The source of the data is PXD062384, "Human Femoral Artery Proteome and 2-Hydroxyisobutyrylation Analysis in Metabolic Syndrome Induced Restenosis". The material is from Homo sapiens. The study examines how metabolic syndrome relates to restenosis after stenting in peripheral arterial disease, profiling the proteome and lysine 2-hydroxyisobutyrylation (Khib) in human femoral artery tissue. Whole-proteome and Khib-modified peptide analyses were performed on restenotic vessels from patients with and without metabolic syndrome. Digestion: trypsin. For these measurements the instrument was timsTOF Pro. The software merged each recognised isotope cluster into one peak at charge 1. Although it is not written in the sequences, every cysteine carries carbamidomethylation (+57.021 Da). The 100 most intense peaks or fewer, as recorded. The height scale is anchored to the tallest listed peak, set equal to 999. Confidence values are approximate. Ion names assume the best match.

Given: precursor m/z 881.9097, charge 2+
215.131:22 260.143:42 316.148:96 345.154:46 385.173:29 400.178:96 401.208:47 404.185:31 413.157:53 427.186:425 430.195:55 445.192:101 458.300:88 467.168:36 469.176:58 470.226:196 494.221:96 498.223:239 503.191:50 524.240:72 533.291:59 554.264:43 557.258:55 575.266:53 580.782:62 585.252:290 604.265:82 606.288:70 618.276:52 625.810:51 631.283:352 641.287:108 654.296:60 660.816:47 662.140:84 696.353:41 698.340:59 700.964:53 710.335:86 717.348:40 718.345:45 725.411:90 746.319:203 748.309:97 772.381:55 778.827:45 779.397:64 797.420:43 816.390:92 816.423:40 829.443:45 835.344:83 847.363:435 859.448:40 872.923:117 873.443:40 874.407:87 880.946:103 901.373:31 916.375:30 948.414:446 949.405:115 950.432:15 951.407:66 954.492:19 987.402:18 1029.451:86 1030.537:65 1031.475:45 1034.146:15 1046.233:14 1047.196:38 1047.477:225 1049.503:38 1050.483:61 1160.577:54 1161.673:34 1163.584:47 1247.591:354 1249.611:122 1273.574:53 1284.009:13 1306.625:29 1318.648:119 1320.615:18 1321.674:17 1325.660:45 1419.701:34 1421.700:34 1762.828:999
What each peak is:
mz,ion
494.221,y4
631.283,y5 +H
746.319,y6 +D
847.363,y7 +T
948.414,y8 +T
1047.477,y9 +V
524.240,y9(2+)
1160.577,y10 +L
580.782,y10(2+)
1247.591,y11 +S
1318.648,y12 +A
1419.701,y13 +T
710.335,y13(2+)
445.192,b4
260.143,y2-18
1029.451,y9-18
427.186,b4-18
498.223,b5-18
585.252,b6-18
698.340,b7-18
797.420,b8-18
316.148,a3
872.923,precursor-18(2+)
Putative peptide: DDITASLVTTDHSEMK [0.99]
Chemical formula: C72H119N19O30S
Share of listed intensity explained: 47%
Backbone bonds with an ion: 10 of 15